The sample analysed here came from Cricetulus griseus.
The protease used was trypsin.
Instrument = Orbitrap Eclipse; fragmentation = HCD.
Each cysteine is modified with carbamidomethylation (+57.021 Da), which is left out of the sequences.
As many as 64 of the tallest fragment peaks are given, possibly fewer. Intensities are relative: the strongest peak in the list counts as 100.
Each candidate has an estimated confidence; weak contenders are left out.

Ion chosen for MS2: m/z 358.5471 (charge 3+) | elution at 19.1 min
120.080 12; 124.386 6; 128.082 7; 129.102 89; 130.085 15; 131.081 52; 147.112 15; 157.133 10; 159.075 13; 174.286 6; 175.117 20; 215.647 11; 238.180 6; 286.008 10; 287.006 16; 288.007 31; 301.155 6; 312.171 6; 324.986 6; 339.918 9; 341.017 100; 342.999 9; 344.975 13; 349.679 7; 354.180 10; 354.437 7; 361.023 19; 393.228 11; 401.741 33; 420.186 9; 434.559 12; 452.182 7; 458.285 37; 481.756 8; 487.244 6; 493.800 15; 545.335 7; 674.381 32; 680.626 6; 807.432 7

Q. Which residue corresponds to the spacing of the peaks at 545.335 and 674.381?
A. It works out to 129.046, which fits glutamate (E) (residue mass 129.043).

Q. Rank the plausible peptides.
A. SALKEELRK (99%)

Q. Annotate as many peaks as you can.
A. {"y1": 147.112, "y4": 545.335, "y5": 674.381, "y6++": 401.741, "y7++": 458.285, "y8++": 493.800, "b2": 159.075, "y1-H2O": 129.102, "y1-NH3": 130.085, "y6-NH3++": 393.228, "a2": 131.081}

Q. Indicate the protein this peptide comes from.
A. Glutathione S-transferase omega (Gsto1, A0A9J7FQF3), residues 139 to 147.